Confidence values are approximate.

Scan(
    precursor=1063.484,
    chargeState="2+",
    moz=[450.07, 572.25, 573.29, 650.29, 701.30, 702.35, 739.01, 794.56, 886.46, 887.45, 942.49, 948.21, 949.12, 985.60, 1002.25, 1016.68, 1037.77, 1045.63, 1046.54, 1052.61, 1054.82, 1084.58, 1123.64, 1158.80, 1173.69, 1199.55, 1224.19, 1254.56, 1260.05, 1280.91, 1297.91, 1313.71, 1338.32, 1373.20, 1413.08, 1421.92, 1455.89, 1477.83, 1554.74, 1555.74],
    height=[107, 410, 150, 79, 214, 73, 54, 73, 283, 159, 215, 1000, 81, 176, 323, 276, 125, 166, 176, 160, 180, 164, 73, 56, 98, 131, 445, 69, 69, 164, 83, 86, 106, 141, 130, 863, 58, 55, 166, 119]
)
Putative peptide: [+27.9949]-SYNGAEYNDVVGKEPNWR (0.55); or S[+27.9949]YNGAEYNDVVGKEPNWR (0.30)
Localization is not certain.
Annotated peaks (first sequence): 450.07 b4, 572.25 y4, 573.29 y4+i, 650.29 b6, 701.30 y5, 702.35 y5+i, 739.01 y12(2+), 794.56 y13-H2O(2+), 886.46 y7, 887.45 y7+i, 985.60 y8, 1084.58 y9, 1199.55 y10, 1313.71 y11, 1554.74 b14, 1555.74 b14+i

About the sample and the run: Sample organism: Arabidopsis thaliana. Cleaved with trypsin. The instrument was LTQ Orbitrap Velos. Fragment m/z values are accurate only to about 0.5.